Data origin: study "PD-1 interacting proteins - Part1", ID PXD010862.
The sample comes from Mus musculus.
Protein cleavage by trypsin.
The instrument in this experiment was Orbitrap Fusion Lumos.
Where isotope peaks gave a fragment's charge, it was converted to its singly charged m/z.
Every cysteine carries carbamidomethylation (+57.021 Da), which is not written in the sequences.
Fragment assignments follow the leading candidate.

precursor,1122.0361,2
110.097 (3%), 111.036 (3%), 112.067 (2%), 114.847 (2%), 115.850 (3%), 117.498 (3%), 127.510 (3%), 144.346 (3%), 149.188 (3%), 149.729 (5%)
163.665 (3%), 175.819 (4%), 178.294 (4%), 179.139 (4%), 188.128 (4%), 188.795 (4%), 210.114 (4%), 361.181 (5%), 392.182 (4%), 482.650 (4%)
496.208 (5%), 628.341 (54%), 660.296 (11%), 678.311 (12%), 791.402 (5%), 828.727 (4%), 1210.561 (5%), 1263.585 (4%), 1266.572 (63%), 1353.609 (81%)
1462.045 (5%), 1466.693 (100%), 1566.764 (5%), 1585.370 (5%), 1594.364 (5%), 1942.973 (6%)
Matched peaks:
m/z 1466.693: y14
m/z 1353.609: y13
m/z 1266.572: y12
m/z 628.341: y6
m/z 678.311: b6
m/z 660.296: b6-H2O
m/z 791.402: y7
m/z 361.181: y3
m/z 392.182: b3
Rank 1: DLYANTVLSGGTT[+27.9949]MYPGIADR
Confidence: very low, 10%
Alternatives: DLYANTVLSGGT[+27.9949]TMYPGIADR - very low, 10%; DLYANTVLSGGT[+27.9949]TMYPGLADR - very low, 10%; anything else - moderate, 70%
Measured neutral mass: 2242.058 Da